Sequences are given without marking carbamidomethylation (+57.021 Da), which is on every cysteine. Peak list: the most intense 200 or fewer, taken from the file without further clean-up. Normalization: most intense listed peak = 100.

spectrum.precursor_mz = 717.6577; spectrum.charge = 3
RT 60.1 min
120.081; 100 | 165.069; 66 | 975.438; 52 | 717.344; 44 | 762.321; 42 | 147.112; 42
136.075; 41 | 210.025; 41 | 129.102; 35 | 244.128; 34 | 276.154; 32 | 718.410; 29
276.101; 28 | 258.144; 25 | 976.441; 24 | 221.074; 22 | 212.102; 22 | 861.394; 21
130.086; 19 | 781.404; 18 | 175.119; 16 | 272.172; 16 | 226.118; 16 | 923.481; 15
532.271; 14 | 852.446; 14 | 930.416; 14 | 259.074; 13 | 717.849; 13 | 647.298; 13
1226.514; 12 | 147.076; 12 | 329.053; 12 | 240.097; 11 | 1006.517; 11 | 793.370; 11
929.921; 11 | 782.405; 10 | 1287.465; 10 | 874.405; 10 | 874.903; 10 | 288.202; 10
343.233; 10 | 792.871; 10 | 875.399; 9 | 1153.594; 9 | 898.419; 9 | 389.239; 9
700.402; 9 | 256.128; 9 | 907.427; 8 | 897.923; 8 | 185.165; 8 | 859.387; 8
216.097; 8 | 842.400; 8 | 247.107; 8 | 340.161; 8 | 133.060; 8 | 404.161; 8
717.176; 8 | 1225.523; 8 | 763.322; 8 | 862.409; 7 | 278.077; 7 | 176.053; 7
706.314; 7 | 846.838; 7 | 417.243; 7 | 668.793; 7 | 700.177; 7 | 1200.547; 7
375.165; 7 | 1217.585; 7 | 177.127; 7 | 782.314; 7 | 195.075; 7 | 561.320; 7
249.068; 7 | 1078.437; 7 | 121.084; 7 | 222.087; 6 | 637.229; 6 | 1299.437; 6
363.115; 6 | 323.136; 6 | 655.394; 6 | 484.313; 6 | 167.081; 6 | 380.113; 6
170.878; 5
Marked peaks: 147.11 y1; 276.15 y2; 389.24 y3; 561.32 y5; 781.40 y7; 852.45 y8; 923.48 y9; 1217.59 y11; 792.87 y14²⁺; 874.41 y15²⁺; 276.10 b2; 404.16 b3; 129.10 y1-H2O; 130.09 y1-NH3; 258.14 y2-H2O; 1006.52 y10-CH4SO; 1153.59 y11-CH4SO; 1200.55 y11-NH3; 842.40 y15-CH4SO²⁺; 929.92 y16-NH3²⁺; 212.10 b2-CH4SO; 259.07 b2-NH3; 340.16 b3-CH4SO; 120.08 imm. F; 136.08 imm. Y; 121.08 imm. F M+1; 782.41 y7 M+1; 793.37 y14²⁺ M+1; 874.90 y15²⁺ M+1; 875.40 y15²⁺ M+2; 930.42 y16-NH3²⁺ M+1
Peptide candidates:
* M[+15.9949]QQYTEHFM[+15.9949]AAGYTAIEK | 90%
Modified residues: oxidation on M1 and oxidation on M9 | Formula: C94H139N23O31S2 | Precursor error: +3.0 ppm | Protein: Ephrin type-A receptor 2 (EPHA2, P29317) | Order not shown by the fragments: M1-Q2, T5-H7, F8-M9, G12-Y13, T14-A15

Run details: Sample: Homo sapiens. Conditions of this sample: strain: hTERT ipn02.3 2lambda Schwann cell line; material: cultured Schwann cells; genotype: NF2 knockout; clone: NF2 knockout clone 3; medium: DMEM with 10% fetal bovine serum; extract: multiplexed kinase inhibitor bead (MIB) enrichment. The proteins were cleaved with trypsin. Mass spectrometer: Q Exactive HF. Fragmentation method: HCD.